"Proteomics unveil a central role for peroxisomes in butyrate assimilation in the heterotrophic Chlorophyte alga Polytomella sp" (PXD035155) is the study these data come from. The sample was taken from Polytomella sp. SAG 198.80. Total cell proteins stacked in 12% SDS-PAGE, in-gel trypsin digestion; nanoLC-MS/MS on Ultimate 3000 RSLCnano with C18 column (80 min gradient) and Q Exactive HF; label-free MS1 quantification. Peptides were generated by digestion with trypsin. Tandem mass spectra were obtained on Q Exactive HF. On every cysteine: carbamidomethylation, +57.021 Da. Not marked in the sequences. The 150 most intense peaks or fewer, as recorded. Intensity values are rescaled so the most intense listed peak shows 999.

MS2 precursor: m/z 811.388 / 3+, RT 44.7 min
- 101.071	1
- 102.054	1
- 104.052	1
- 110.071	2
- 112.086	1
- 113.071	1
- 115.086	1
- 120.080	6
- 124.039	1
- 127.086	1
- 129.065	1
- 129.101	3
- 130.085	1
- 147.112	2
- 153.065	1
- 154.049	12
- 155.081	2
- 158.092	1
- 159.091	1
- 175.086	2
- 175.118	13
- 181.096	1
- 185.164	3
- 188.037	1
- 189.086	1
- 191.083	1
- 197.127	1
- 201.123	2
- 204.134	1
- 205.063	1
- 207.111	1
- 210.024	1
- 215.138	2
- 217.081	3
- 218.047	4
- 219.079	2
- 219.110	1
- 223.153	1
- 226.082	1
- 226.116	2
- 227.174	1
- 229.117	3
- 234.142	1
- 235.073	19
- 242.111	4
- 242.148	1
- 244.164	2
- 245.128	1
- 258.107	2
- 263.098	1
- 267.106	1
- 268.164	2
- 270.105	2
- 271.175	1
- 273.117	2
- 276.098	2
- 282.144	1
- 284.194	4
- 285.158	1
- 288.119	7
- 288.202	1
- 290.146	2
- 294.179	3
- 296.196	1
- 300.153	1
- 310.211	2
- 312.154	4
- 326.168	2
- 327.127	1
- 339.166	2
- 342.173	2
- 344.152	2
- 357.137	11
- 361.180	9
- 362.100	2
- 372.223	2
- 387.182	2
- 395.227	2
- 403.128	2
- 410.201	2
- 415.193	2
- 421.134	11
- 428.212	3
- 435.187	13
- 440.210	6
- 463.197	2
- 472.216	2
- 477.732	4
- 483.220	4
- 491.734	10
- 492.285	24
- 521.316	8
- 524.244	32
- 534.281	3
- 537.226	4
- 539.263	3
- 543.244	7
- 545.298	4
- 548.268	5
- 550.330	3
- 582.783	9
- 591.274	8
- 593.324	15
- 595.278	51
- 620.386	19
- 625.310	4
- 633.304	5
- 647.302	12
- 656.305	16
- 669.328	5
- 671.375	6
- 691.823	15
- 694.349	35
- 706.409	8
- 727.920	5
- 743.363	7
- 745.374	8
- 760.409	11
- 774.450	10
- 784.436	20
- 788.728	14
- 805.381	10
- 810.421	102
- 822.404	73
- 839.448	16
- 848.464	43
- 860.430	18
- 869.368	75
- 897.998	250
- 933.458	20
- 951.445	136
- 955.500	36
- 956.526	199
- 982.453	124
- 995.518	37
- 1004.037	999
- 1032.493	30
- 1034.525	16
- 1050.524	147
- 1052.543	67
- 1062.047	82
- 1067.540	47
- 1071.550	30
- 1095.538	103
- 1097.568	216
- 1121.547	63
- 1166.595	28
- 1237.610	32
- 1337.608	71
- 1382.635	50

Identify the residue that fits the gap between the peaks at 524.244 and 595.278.
The spacing of 71.034 matches alanine (A), whose residue mass is 71.037.

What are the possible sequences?
AGEERNPDLISEAVEQVAYADR (prob. 99%)

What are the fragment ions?
101.07 a2, 102.05 immonium E, 112.09 immonium R-17, 129.07 b2, 158.09 y1-17, 175.12 y1, 181.10 y3^2+, 258.11 b3, 270.11 int SEA-18, 273.12 y2-17, 282.14 int EAV-18, 288.12 int SEA, 290.15 y2, 300.15 int EAV, 326.17 int PDL, 327.13 int NPD, 339.17 y6-17^2+, 344.15 y3-17, 361.18 y3, 387.18 int SEAV, 415.19 int EER, 428.21 int AVEQ, 435.19 b8^2+, 440.21 int NPDL, 483.22 b9-17^2+, 491.73 b9^2+, 524.24 y4, 539.26 b10-18^2+, 543.24 b5, 548.27 b10^2+, 582.78 b11-18^2+, 595.28 y5, 647.30 b12-18^2+, 656.31 b12^2+, 691.82 b13^2+, 694.35 y6, 805.38 p-18^3+, 822.40 y7, 869.37 b8, 951.45 y8, 982.45 b9, 1032.49 y9-18, 1050.52 y9, 1067.54 a10, 1095.54 b10, 1121.55 y10, 1337.61 y12, 1382.64 b13
Probable second peptide in the scan: AVIVEQEHFSIENNLLTPTFK, charge 3, m/z 810.42; its peaks: 147.11 y1, 284.19 b3, 294.18 y2, 395.23 y3, 593.32 y5, 706.41 y6